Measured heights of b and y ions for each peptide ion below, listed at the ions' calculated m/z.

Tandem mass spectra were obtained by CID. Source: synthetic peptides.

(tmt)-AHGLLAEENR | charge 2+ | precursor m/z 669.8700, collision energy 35
[289.162,729] <y2>
[301.207,509] <b1>
[361.232,150] <b5++>
[366.188,40] <y6++>
[396.750,50] <b6++>
[418.204,460] <y3>
[438.266,400] <b2>
[451.241,10] <y8++>
[461.271,140] <b7++>
[495.288,290] <b3>
[519.770,230] <y9++>
[525.793,130] <b8++>
[547.247,120] <y4>
[582.814,140] <b9++>
[608.372,519] <b4>
[618.284,330] <y5>
[721.456,500] <b5>
[731.368,390] <y6>
[792.493,450] <b6>
[844.452,220] <y7>
[901.474,849] <y8>
[921.536,669] <b7>
[1038.533,999] <y9>
[1050.578,979] <b8>
[1164.621,280] <b9>

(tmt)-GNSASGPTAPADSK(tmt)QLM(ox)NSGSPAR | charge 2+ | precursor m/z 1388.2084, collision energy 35
[901.458,67] <b8>
[972.495,200] <b9>
[1255.612,999] <b12>
[1520.805,733] <y12>
[1803.922,200] <y15>

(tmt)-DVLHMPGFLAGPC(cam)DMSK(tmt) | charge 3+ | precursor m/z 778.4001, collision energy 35
[345.197,48] <b1>
[347.708,129] <b4++>
[376.276,322] <y1>
[413.228,81] <b5++>
[435.207,32] <y5++>
[444.266,48] <b2>
[461.755,16] <b6++>
[463.308,210] <y2>
[483.733,226] <y6++>
[490.265,145] <b7++>
[512.244,129] <y7++>
[547.762,48] <y8++>
[557.350,145] <b3>
[563.799,387] <b8++>
[594.348,242] <y3>
[604.304,81] <y9++>
[620.341,467] <b9++>
[655.860,548] <b10++>
[677.838,64] <y10++>
[684.371,403] <b11++>
[694.409,338] <b4>
[706.349,64] <y11++>
[709.375,193] <y4>
[732.897,97] <b12++>
[754.876,999] <y12++>
[812.912,48] <b13++>
[820.396,97] <y13++>
[825.449,677] <b5>
[869.406,113] <y5>
[870.426,274] <b14++>
[888.925,32] <y14++>
[922.502,64] <b6>
[935.946,97] <b15++>
[945.467,48] <y15++>
[966.459,467] <y6>
[979.523,193] <b7>
[995.002,97] <y16++>
[1023.480,886] <y7>
[1094.517,403] <y8>
[1126.592,64] <b8>
[1207.601,81] <y9>
[1239.676,64] <b9>
[1310.713,97] <b10>
[1354.670,16] <y10>
[1367.734,64] <b11>
[1508.744,32] <y12>

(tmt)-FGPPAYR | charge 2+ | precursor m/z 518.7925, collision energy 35
[175.119,250] <y1>
[338.182,40] <y2>
[377.239,310] <b1>
[409.219,10] <y3>
[434.260,480] <b2>
[506.272,40] <y4>
[531.313,80] <b3>
[603.325,280] <y5>
[660.346,649] <y6>
[699.403,999] <b5>
[862.466,490] <b6>

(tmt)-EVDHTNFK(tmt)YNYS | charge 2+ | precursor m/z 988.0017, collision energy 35
[359.213,120] <b1>
[458.281,90] <b2>
[463.232,20] <b6++>
[546.219,10] <y4>
[573.308,999] <b3>
[701.851,100] <y9++>
[710.367,110] <b4>
[715.396,350] <b8++>
[796.927,210] <b9++>
[808.899,30] <y11++>
[811.415,80] <b5>
[853.949,549] <b10++>
[903.477,110] <y5>
[925.458,100] <b6>
[935.480,559] <b11++>
[1050.546,110] <y6>
[1072.526,80] <b7>
[1164.589,180] <y7>
[1265.636,170] <y8>
[1402.695,819] <y9>
[1429.784,10] <b8>
[1517.722,100] <y10>
[1616.791,50] <y11>

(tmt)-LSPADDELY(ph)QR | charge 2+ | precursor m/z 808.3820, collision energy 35
[303.178,20] <y2>
[343.254,310] <b1>
[430.286,440] <b2>
[527.339,50] <b3>
[546.207,80] <y3>
[598.376,80] <b4>
[637.258,20] <y10++>
[659.291,260] <y4>
[713.403,999] <b5>
[788.334,70] <y5>
[828.430,739] <b6>
[903.361,879] <y6>
[957.473,290] <b7>
[1018.388,110] <y7>
[1070.557,220] <b8>
[1089.425,180] <y8>
[1186.478,629] <y9>
[1273.510,250] <y10>
[1313.586,90] <b9>
[1441.645,120] <b10>

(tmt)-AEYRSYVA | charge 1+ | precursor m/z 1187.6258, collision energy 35
[430.250,110] <b2>
[593.313,100] <b3>
[595.320,30] <y5>
[749.414,190] <b4>
[758.383,999] <y6>
[836.446,50] <b5>
[887.426,30] <y7>
[999.510,170] <b6>
[1098.578,380] <b7>

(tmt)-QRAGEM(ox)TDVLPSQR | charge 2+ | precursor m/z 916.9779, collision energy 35
[487.262,91] <y4>
[699.415,999] <y6>
[771.431,182] <b5>
[1062.525,91] <y9>
[1134.541,454] <b8>

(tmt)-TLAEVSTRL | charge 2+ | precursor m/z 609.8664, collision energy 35
[288.203,30] <y2>
[331.218,210] <b1>
[389.251,40] <y3>
[444.302,210] <b2>
[444.761,50] <y8++>
[476.283,80] <y4>
[515.339,250] <b3>
[544.319,939] <b8++>
[575.351,749] <y5>
[644.382,999] <b4>
[704.394,140] <y6>
[743.450,450] <b5>
[775.431,310] <y7>
[830.482,230] <b6>
[888.515,320] <y8>
[931.530,60] <b7>

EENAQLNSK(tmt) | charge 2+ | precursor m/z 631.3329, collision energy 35
[259.092,26] <b2>
[373.135,65] <b3>
[376.276,389] <y1>
[409.750,39] <y5++>
[444.173,117] <b4>
[445.269,169] <y6++>
[463.308,545] <y2>
[502.290,298] <y7++>
[566.812,39] <y8++>
[572.231,182] <b5>
[577.351,999] <y3>
[685.315,208] <b6>
[690.435,623] <y4>
[799.358,52] <b7>
[818.493,195] <y5>
[886.390,26] <b8>
[889.530,65] <y6>

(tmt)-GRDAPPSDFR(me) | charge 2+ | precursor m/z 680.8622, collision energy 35
[336.203,719] <y2>
[402.206,10] <y7++>
[443.293,30] <b2>
[513.264,50] <b8++>
[558.320,130] <b3>
[586.799,20] <b9++>
[629.357,50] <b4>
[635.315,30] <y5>
[732.367,40] <y6>
[803.405,140] <y7>
[918.432,30] <y8>
[1025.521,999] <b8>
[1172.590,40] <b9>

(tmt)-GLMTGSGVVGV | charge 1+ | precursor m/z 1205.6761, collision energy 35
[400.276,50] <b2>
[531.316,100] <b3>
[632.364,110] <b4>
[689.385,70] <b5>
[776.417,130] <b6>
[833.439,350] <b7>
[932.507,869] <b8>
[1031.576,999] <b9>
[1088.597,310] <b10>